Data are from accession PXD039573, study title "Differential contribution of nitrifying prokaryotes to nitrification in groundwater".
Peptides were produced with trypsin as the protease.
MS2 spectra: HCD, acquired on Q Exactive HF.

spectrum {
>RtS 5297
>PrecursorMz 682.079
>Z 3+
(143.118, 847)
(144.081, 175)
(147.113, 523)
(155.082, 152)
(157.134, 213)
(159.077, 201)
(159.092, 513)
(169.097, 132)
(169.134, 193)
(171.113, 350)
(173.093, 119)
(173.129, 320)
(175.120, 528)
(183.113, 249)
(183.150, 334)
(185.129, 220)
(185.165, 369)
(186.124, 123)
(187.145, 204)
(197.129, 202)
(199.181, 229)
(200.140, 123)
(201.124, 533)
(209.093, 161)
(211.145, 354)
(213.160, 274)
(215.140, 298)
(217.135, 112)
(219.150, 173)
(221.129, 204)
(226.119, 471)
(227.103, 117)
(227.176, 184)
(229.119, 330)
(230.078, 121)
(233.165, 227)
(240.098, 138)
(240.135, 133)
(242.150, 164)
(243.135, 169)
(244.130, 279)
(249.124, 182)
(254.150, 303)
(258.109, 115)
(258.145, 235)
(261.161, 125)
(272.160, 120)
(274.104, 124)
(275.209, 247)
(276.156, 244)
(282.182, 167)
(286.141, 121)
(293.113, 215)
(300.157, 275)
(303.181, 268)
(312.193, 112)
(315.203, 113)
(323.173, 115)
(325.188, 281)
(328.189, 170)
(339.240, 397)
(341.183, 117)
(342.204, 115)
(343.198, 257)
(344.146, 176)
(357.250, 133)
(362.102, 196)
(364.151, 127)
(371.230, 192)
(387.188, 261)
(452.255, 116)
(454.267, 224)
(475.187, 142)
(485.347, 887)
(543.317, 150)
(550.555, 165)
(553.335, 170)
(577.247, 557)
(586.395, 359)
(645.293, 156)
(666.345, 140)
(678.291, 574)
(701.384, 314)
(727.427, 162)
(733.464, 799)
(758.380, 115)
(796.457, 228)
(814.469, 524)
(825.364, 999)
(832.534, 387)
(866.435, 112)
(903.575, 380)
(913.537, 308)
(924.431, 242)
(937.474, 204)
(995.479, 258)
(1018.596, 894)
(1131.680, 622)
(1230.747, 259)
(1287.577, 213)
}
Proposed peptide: DKVSIGTIVLDAVFTPIKK (prob. 99%)
Share of listed intensity explained: 38%; Bond coverage: 14 of 18; Measured neutral mass: 2043.215 Da; Residues whose order the peaks leave open: D1-K2, S4-I5, G6-T7, P16-I17
Peak annotations: 147.113 [y1], 226.119 [b2-H2O], 227.103 [b2-NH3], 240.135 [int. SIG-H2O], 244.130 [b2], 258.145 [int. SIG], 272.160 [b5^2], 275.209 [y2], 286.141 [int. DAV], 300.157 [int. LDA], 312.193 [int. TPI], 315.203 [a3], 325.188 [b3-H2O], 328.189 [int. VLD], 339.240 [int. PIK], 343.198 [b3], 371.230 [int. GTIV], 485.347 [y4], 543.317 [b5], 586.395 [y5], 701.384 [b7], 733.464 [y6], 796.457 [b8-H2O], 814.469 [b8], 832.534 [y7], 903.575 [y8], 913.537 [b9], 1018.596 [y9], 1131.680 [y10], 1230.747 [y11]